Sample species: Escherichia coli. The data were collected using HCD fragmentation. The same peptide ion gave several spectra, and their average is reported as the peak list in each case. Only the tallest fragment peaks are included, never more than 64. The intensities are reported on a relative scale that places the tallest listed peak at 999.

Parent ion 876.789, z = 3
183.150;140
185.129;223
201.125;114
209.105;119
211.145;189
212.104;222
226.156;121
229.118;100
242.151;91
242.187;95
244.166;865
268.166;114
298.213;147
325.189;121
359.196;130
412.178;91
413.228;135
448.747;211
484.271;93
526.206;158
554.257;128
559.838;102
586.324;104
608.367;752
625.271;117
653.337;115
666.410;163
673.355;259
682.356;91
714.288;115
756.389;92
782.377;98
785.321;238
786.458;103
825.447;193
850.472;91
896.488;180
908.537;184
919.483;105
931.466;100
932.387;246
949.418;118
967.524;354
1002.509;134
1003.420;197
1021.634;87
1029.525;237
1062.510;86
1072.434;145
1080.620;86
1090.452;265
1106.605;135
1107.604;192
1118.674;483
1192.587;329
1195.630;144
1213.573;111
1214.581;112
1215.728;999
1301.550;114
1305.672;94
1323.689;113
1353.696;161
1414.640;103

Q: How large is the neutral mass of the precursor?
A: From (m/z − 1.00728) × 3 we get 2627.345 Da.

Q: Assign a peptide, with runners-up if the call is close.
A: ATLKPEGQAALDQLYS[Formyl]QLSNLDPK
Match probability: 98%
Other possibilities: none

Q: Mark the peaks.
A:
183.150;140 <none>
185.129;223 <none>
201.125;114 <none>
209.105;119 <none>
211.145;189 <none>
212.104;222 <none>
226.156;121 <y2-H2O>
229.118;100 <none>
242.151;91 <none>
242.187;95 <none>
244.166;865 <y2>
268.166;114 <b3-H2O>
298.213;147 <none>
325.189;121 <none>
359.196;130 <y3>
412.178;91 <internal PEGQ>
413.228;135 <b8++>
448.747;211 <b9++>
484.271;93 <b10++>
526.206;158 <none>
554.257;128 <internal PEGQAA>
559.838;102 <none>
586.324;104 <y5>
608.367;752 <none>
625.271;117 <none>
653.337;115 <y11++>
666.410;163 <none>
673.355;259 <y6>
682.356;91 <none>
714.288;115 <none>
756.389;92 <none>
782.377;98 <none>
785.321;238 <none>
786.458;103 <none>
825.447;193 <b8>
850.472;91 <none>
896.488;180 <b9>
908.537;184 <none>
919.483;105 <none>
931.466;100 <none>
932.387;246 <none>
949.418;118 <none>
967.524;354 <b10>
1002.509;134 <none>
1003.420;197 <none>
1021.634;87 <none>
1029.525;237 <y9>
1062.510;86 <none>
1072.434;145 <none>
1080.620;86 <b11>
1090.452;265 <none>
1106.605;135 <none>
1107.604;192 <none>
1118.674;483 <none>
1192.587;329 <y10>
1195.630;144 <b12>
1213.573;111 <none>
1214.581;112 <none>
1215.728;999 <none>
1301.550;114 <none>
1305.672;94 <y11>
1323.689;113 <b13>
1353.696;161 <none>
1414.640;103 <none>